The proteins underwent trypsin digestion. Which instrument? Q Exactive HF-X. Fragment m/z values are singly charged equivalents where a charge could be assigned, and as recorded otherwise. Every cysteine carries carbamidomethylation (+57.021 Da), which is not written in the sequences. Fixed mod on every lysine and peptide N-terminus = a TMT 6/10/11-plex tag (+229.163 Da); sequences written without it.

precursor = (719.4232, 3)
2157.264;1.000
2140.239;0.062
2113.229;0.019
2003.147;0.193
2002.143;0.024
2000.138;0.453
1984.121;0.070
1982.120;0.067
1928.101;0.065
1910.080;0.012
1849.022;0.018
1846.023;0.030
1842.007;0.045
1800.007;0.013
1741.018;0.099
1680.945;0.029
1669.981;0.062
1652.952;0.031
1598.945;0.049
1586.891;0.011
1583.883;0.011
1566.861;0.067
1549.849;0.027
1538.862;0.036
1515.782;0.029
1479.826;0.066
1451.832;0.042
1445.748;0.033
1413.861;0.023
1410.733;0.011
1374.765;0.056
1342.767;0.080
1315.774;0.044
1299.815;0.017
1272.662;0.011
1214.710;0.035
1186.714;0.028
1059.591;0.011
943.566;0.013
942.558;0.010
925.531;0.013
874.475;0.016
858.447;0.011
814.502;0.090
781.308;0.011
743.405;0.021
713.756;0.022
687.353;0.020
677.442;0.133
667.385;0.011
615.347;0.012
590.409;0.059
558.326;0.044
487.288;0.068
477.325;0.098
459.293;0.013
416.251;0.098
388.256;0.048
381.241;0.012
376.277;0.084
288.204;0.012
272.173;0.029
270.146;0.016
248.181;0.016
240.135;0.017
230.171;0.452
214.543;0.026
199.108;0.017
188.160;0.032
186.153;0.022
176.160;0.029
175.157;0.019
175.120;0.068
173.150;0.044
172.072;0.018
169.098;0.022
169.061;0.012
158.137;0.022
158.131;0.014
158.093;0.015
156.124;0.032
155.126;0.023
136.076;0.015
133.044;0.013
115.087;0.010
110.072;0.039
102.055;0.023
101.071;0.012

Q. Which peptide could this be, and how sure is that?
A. WAAGQNKQHSITK
Estimated probability: 99%

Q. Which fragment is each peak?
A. Imm-Q at 101.071 | Imm-H at 110.072 | cleaved tag at 230.171 | y1 at 376.277 | a1 at 388.256 | b1 at 416.251 | a2 at 459.293 | y2 at 477.325 | b2 at 487.288 | b3 at 558.326 | y3 at 590.409 | b4 at 615.347 | y4 at 677.442 | parent-NH3^3+ at 713.756 | b5 at 743.405 | y5 at 814.502 | y6-NH3 at 925.531 | y6 at 942.558 | a7 at 1186.714 | b7 at 1214.710 | y7 at 1299.815 | b8 at 1342.767 | y8 at 1413.861 | a9 at 1451.832 | b9 at 1479.826 | a10 at 1538.862 | b10 at 1566.861 | y10 at 1598.945 | y11-NH3 at 1652.952 | y11 at 1669.981 | y12 at 1741.018

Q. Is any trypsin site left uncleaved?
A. The count is 1, after K7.